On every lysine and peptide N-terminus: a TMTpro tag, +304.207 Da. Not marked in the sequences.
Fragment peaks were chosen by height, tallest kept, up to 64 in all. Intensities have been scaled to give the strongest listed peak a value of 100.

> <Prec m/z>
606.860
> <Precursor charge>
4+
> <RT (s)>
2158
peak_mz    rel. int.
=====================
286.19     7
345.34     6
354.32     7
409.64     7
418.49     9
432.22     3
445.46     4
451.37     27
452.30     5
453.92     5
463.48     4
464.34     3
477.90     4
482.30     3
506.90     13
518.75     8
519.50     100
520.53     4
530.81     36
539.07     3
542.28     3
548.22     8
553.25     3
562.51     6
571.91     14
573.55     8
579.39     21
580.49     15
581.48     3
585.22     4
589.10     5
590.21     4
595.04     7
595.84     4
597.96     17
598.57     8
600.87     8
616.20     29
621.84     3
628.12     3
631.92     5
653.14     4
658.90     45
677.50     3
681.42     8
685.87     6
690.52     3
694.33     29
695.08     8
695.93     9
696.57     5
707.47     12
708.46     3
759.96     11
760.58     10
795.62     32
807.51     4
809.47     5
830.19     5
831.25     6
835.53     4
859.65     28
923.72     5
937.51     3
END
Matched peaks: 418.49 (y4(2+)) | 451.37 (y1) | 452.30 (y1 iso1) | 519.50 (b5(2+)) | 579.39 (y2) | 631.92 (b7(2+)) | 694.33 (y9(2+)) | 695.93 (b8(2+)) | 707.47 (y3) | 708.46 (y3 iso1) | 759.96 (b9(2+)) | 795.62 (b10(2+)) | 835.53 (y4) | 859.65 (b11(2+))
Suggested sequence: TGAAKPQQQAQQQK (99%)
Modified residues: only the fixed ones | Formula: C86[13C]21H181N25[15N]6O31 | Matched intensity: 43% | Cleavages seen: 8 of 13 | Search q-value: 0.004 | Measured neutral mass: 2423.411 Da

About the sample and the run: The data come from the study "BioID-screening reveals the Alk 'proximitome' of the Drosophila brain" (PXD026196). Sample organism: Drosophila melanogaster. Experimental condition: material: larval brain; extract: streptavidin pull-down of biotinylated proteins. The digesting enzyme was trypsin. The peptide ions were fragmented by CID; the mass spectrometer was Orbitrap Fusion Lumos. Fragment masses are of low resolution, good to about 0.5 m/z.